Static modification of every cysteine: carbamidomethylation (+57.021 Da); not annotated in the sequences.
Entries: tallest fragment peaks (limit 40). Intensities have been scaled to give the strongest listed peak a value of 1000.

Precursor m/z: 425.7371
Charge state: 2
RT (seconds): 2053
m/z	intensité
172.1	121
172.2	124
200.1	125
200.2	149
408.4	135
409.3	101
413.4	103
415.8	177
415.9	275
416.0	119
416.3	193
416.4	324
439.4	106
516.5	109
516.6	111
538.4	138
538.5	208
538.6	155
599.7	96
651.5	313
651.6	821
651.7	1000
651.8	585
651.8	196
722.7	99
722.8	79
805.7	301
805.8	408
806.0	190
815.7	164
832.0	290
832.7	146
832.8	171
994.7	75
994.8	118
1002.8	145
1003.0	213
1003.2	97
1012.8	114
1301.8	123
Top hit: AKIDFEK - very weak, 35%
Assignments: y4+ 538.5, y5+ 651.7, b2+ 200.2, precursor-H2O++ 416.4

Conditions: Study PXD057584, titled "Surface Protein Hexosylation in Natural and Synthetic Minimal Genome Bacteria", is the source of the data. The study covers Mycoplasmoides genitalium G37 and Mycoplasma mycoides subsp. capri str. GM12. Recorded for this sample: strain: JCVI-Syn3A; material: membrane-enriched cell fraction; genotype: synthetic minimal genome; medium: SP4 medium with 3 mg/mL maltose; time: stationary phase; extract: trypsin/Lys-C digest, C18 cleanup. enzyme=trypsin. Acquisition was done on LTQ Orbitrap Velos Pro. Fragment tolerance: 0.5 m/z.